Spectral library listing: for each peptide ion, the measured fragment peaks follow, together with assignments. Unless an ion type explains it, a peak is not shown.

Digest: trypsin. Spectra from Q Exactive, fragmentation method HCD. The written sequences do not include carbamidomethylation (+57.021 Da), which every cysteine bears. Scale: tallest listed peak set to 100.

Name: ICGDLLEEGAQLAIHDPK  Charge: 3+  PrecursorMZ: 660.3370
147.113(20) <y1>
226.155(12) <y2-H2O>
244.166(100) <y2>
246.127(9) <a2>
274.122(21) <b2>
286.140(17) <int(GDL)>
333.086(20) <int(CGD)>
359.193(8) <y3>
399.223(4) <int(GDLL)>
418.178(5) <a4>
437.215(6) <int(AIHD)>
446.170(15) <b4>
496.252(12) <y4>
531.260(8) <a5>
559.256(13) <b5>
609.336(9) <y5>
622.640(6) <y17^3>
654.336(8) <y12^2>
672.343(6) <b6>
680.373(16) <y6>
710.875(7) <y13^2>
767.419(6) <y14^2>
793.456(13) <y7>
853.442(33) <y16^2>
933.456(20) <y17^2>
1049.572(19) <y10>
1178.610(15) <y11>
1307.658(14) <y12>
1420.745(4) <y13>
Certainty: 99%

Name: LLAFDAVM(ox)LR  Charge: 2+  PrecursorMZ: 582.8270
86.097(98) <immonium L/I>
120.081(15) <immonium F>
157.134(7) <int(LA-CO)>
175.119(7) <y1>
185.128(8) <int(LA)>
191.118(14) <int(AF-CO)>
199.181(100) <a2>
219.113(7) <int(AF)>
227.175(71) <b2>
263.102(2) <int(FD)>
288.203(3) <y2>
298.213(20) <b3>
332.197(2) <int(LAF)>
334.139(6) <int(AFD)>
371.241(1) <y3-CH4SO>
405.177(1) <int(AFDA)>
418.209(1) <y3-NH3>
434.223(3) <y7^2>
435.239(6) <y3>
534.307(10) <y4>
541.345(8) <y5-CH4SO>
605.345(21) <y5>
656.373(14) <y6-CH4SO>
720.371(36) <y6>
803.441(15) <y7-CH4SO>
867.439(33) <y7>
874.478(37) <y8-CH4SO>
920.472(1) <y8-H2O>
921.457(1) <y8-NH3>
938.476(63) <y8>
987.557(2) <y9-CH4SO>
1051.558(4) <y9>
Certainty: 99%

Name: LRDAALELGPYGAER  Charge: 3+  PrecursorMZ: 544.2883
127.087(19) <b2-NH3^2>
136.076(29) <immonium Y>
158.092(15) <y1-NH3>
175.119(100) <y1>
268.165(19) <int(LGP)>
318.146(15) <int(GPY)>
346.671(33) <y6^2>
432.220(31) <y4>
595.280(77) <y5>
640.381(22) <b6>
692.336(48) <y6>
749.358(48) <y7>
769.420(66) <b7>
939.527(18) <b9>
Certainty: 99%

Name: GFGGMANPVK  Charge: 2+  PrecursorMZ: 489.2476
70.066(24) <immonium P>
72.082(30) <immonium V>
84.082(13) <immonium K-NH3>
87.056(6) <immonium N>
104.053(24) <immonium M>
120.081(73) <immonium F>
129.103(21) <y1-H2O>
130.087(6) <y1-NH3>
147.113(16) <y1>
177.102(100) <a2>
205.098(27) <b2>
234.124(6) <a3>
262.119(5) <b3>
343.234(21) <y3>
457.282(5) <y4>
480.244(6) <precursor-H2O^2>
528.314(11) <y5>
659.357(5) <y6>
716.377(12) <y7>
756.376(3) <y8-NH3>
773.398(55) <y8>
Certainty: 99%

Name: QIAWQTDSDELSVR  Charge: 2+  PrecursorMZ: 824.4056
159.092(56) <immonium W>
173.129(12) <int(LS-CO)>
175.119(32) <y1>
185.128(6) <int(IA)>
201.123(19) <int(LS)>
214.155(82) <a2>
224.139(11) <b2-H2O>
225.123(9) <b2-NH3>
242.150(48) <b2>
258.125(18) <int(AW)>
274.188(8) <y2>
295.176(22) <b3-H2O>
296.158(8) <b3-NH3>
313.187(45) <b3>
315.144(12) <int(WQ)>
361.219(19) <y3>
386.180(7) <int(AWQ)>
474.304(13) <y4>
482.239(20) <b4-NH3>
499.269(11) <b4>
566.267(8) <y10-H2O^2>
603.348(19) <y5>
610.305(5) <b5-NH3>
659.310(6) <y11-H2O^2>
659.801(6) <y11-NH3^2>
668.313(5) <y11^2>
711.347(7) <b6-NH3>
718.375(10) <y6>
805.407(30) <y7>
815.396(100) <precursor-H2O^2>
920.433(35) <y8>
1003.470(5) <y9-H2O>
1021.480(90) <y9>
1131.528(17) <y10-H2O>
1132.518(28) <y10-NH3>
1149.538(67) <y10>
1335.619(48) <y11>
1406.656(74) <y12>
Certainty: 99%

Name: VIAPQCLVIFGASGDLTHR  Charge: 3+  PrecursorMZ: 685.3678
175.119(47) <y1>
185.165(100) <a2>
213.160(92) <b2>
284.198(19) <b3>
363.166(13) <int(FGAS)>
386.147(14) <int(PQC)>
393.200(13) <y7^2>
413.227(12) <y3>
499.234(21) <int(PQCL)>
526.313(16) <y4>
530.762(24) <y10^2>
590.971(31) <y16^3>
598.302(37) <int(PQCLV)>
641.337(14) <y5>
669.338(26) <b6>
698.357(38) <y6>
711.384(31) <int(PQCLVI)>
782.421(25) <b7>
856.426(29) <y8>
885.951(42) <y16^2>
913.449(68) <y9>
921.470(35) <y17^2>
1060.517(57) <y10>
1173.600(34) <y11>
1272.668(14) <y12>
Certainty: 99%